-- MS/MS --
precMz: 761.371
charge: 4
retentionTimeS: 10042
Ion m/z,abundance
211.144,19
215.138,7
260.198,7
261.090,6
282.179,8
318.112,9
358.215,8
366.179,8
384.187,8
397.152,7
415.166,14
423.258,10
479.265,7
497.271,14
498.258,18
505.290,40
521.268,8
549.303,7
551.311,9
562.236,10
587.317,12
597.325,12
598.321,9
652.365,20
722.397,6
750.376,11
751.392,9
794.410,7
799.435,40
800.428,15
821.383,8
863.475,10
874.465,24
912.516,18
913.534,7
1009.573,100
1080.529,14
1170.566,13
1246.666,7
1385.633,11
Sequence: GSAPALTDVMGGQAEMMADSIPLFTQYIK - highly likely
Modifications: none
Formula: C133H212N32O43S3
Share of listed intensity explained: 71%
Bond coverage: 11 of 28
Protein's organism: Cupriavidus metallidurans
Observed mass: 3041.455 Da
Order taken from the database: G1-A5, D8-E15, M16-I21, I28-K29
Fragment annotation:
mz,ion
260.198,y2
423.258,y3
551.311,y4
652.365,y5
799.435,y6
912.516,y7
1009.573,y8
505.290,y8++
384.187,b5
497.271,b6
598.321,b7
1385.633,b15
366.179,b5-H2O
479.265,b6-H2O
794.410,b9-H2O
211.144,IP internal
215.138,LT internal
261.090,EM internal
282.179,PAL internal
318.112,MAD internal
498.258,PALTD internal
587.317,PLFTQ internal
597.325,PALTDV internal
750.376,PLFTQY internal

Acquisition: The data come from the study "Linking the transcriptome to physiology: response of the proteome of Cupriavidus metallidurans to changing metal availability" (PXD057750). Sample from Cupriavidus metallidurans CH34. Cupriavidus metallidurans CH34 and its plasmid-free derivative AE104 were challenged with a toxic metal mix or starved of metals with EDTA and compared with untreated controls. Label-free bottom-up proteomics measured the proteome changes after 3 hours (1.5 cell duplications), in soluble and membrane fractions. Experimental condition: medium: Tris-buffered mineral salt medium with sodium gluconate. Peptides were generated by digestion with trypsin. Acquired on Orbitrap Exploris 480 with HCD.